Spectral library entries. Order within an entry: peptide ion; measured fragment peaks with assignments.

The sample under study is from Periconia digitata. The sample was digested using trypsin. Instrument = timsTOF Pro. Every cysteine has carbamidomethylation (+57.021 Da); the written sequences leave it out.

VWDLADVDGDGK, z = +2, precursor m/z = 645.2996
(258.155; 3) (a(2))
(285.085; 2)
(286.151; 7) (b(2))
(302.109; 6) (internal-WD)
(392.124; 2)
(401.177; 18) (b(3))
(415.190; 2)
(417.113; 2)
(472.207; 3)
(477.233; 2)
(486.270; 3)
(487.255; 1)
(491.203; 6) (y(5))
(502.176; 2)
(519.297; 4)
(522.288; 2)
(526.263; 2)
(548.221; 2)
(579.758; 2)
(585.299; 4) (b(5))
(590.274; 5) (y(6))
(591.617; 2)
(602.261; 3)
(634.319; 7)
(635.807; 3)
(636.197; 2)
(686.302; 2)
(700.331; 2) (b(6))
(705.300; 25) (y(7))
(734.305; 2)
(743.440; 2)
(752.316; 2)
(754.350; 2)
(758.326; 2) (y(8)-H2O)
(770.414; 2)
(776.338; 43) (y(8))
(781.386; 10) (b(7)-H2O)
(786.319; 2)
(787.415; 7)
(799.404; 3)
(811.362; 2)
(871.401; 2) (y(9)-H2O)
(875.359; 3)
(882.423; 14)
(889.419; 33) (y(9))
(900.496; 2)
(914.431; 2)
(924.430; 4)
(947.439; 2)
(983.480; 16)
(987.406; 4)
(1004.447; 100) (y(10))
(1011.457; 1)
(1014.456; 2)
(1028.382; 3)
(1047.501; 3)
(1071.498; 5)
(1084.526; 10)
(1173.504; 12) (y(11)-NH3)
(1190.522; 34) (y(11))
(1252.587; 14)
(1271.588; 18)
(1272.557; 4)
(1290.547; 54)
Assignment confidence: 99%

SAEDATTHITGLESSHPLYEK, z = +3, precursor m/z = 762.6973
(649.354; 4) (y(5))
(922.401; 1)
(960.471; 2) (y(8))
(1009.432; 2)
(1259.624; 1) (y(11))
(1326.628; 1) (b(13))
(1337.637; 1)
(1360.721; 1)
(1473.779; 2)
(1523.708; 4)
(1526.687; 2)
(1610.822; 2) (y(14))
(1619.714; 1) (b(16)-H2O)
(1637.730; 2) (b(16))
(1711.860; 2) (y(15))
(1812.910; 3) (y(16))
(1883.934; 2) (y(17))
(1998.970; 6) (y(18))
(2000.973; 1)
(2010.908; 1) (b(19))
(2110.004; 3) (y(19)-H2O)
(2128.014; 17) (y(19))
(2139.974; 2) (b(20))
(2199.056; 5) (y(20))
(2267.057; 1)
(2268.061; 6)
(2286.077; 100) (precursor)
Assignment confidence: 99%

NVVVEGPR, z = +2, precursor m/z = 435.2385
(312.159; 2)
(313.183; 1) (b(3))
(329.189; 7) (y(3))
(380.177; 1)
(418.217; 2)
(441.205; 3) (y(4)-NH3)
(458.231; 15) (y(4))
(503.252; 2)
(515.273; 1)
(522.252; 1)
(557.299; 46) (y(5))
(591.287; 5)
(616.340; 2)
(639.354; 3)
(656.366; 100) (y(6))
(687.376; 4)
(755.380; 6)
(758.408; 3)
(765.419; 24)
(1078.506; 1)
Assignment confidence: 99%